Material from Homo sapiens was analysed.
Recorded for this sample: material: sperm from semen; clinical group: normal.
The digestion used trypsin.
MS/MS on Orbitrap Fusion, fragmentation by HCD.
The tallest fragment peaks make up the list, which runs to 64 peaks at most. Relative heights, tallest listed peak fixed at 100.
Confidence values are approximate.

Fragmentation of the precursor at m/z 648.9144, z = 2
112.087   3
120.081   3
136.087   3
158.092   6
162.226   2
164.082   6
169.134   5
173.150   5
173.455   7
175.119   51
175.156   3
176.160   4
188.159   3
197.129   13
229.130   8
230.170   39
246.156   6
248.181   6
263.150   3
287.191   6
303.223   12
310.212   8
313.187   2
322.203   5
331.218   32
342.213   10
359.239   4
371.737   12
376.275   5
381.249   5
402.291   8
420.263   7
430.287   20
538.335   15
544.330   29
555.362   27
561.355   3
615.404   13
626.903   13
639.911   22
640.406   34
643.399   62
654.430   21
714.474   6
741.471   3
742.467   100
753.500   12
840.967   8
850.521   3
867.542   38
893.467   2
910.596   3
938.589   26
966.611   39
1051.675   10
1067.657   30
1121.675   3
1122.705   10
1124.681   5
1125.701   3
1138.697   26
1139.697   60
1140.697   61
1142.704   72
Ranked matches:
- [TMT6plex]-TVNVVPVIAR, 99%
Elemental formula: C56[13C]4H106N15[15N]O15
Calculated mass: 1295.8128 Da
Share of listed intensity explained: 66%
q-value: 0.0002
Protein match: Septin-12 (SEPTIN12, Q8IYM1)
What each peak is:
* 112.09 = immonium R-NH3
* 158.09 = y1-NH3
* 169.13 = internal VP-CO
* 175.12 = y1
* 197.13 = internal VP
* 229.13 = y2-NH3
* 230.17 = tag ion
* 246.16 = y2
* 303.22 = a1
* 310.21 = internal PVI
* 313.19 = internal VNV
* 331.22 = b1
* 342.21 = y3-NH3
* 359.24 = y3
* 381.25 = internal PVIA
* 402.29 = a2
* 430.29 = b2
* 538.34 = y5-NH3
* 544.33 = b3
* 555.36 = y5
* 615.40 = a4
* 639.91 = precursor-H2O++
* 640.41 = precursor-NH3++
* 643.40 = b4
* 654.43 = y6
* 714.47 = a5
* 742.47 = b5
* 753.50 = y7
* 850.52 = y8-NH3
* 867.54 = y8
* 910.60 = a7
* 938.59 = b7
* 966.61 = y9
* 1051.68 = b8
* 1122.71 = b9